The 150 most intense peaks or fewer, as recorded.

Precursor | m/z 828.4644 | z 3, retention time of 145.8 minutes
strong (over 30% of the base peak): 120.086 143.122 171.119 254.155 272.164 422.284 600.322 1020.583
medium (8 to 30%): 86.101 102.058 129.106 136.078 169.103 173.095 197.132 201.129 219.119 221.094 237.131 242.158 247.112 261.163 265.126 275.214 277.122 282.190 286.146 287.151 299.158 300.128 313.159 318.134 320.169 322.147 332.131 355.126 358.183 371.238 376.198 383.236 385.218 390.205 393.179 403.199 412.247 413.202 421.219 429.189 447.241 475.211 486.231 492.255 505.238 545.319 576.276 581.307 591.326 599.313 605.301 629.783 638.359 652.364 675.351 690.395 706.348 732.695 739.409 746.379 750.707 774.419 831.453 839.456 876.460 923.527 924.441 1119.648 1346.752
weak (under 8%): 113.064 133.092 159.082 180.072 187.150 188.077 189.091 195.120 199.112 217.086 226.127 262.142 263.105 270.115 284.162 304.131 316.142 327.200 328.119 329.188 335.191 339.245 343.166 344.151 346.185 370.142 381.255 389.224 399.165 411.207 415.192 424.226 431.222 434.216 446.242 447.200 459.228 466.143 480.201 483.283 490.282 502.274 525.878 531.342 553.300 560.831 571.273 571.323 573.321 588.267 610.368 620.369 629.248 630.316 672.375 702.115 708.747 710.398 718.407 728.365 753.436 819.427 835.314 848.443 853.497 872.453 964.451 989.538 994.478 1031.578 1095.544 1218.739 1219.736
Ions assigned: 275.214 [y2]; 422.284 [y3]; 638.359 [y5]; 739.409 [y6]; 923.527 [y8]; 1020.583 [y9]; 1119.648 [y10]; 1218.739 [y11]; 171.119 [b2]; 272.164 [b3]; 492.255 [b5]; 591.326 [b6]; 690.395 [b7]; 876.460 [b9]; 989.538 [b10]; 129.106 [y1-H2O]; 502.274 [y9-NH3++]; 254.155 [b3-H2O]; 573.321 [b6-H2O]; 672.375 [b7-H2O]; 1346.752 [b13-H2O]; 143.122 [a2]; 282.190 [int(PAL)]; 286.146 [int(VAD)]; 300.128 [int(TSE-H2O)]; 304.131 [int(TYG-H2O)]; 318.134 [int(TSE)]; 320.169 [int(YGV)]; 322.147 [int(TYG)]; 376.198 [int(DLF)]; 381.255 [int(VPAL)]; 383.236 [int(PALT)]; 385.218 [int(VVAD)]; 390.205 [int(LFE)]; 393.179 [int(ATYG)]; 421.219 [int(TYGV)]; 431.222 [int(LTSE)]; 505.238 [int(DLFE)]; 599.313 [int(PALTSE)]; 86.101 [L/I immonium]; 102.058 [E immonium]; 136.078 [Y immonium]; 1219.736 [y11 isotope]
Peptide candidates:
#1 VATYGVVADLFEVVPALTSEFKK - almost certain, 99%
Modified residues: none | Chemical formula: C117H183N25O34 | Calculated mass: 2482.3359 Da | Error: +14.3 ppm | Backbone bonds with an ion: 15 of 22 | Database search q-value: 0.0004 | Neutral mass: 2482.371 Da

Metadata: Experimental condition: organism: Leptospira biflexa; strain: serovar Patoc strain Patoc 1 (Paris); fraction: gel section 9. For digestion, trypsin was used. Acquired on Q Exactive.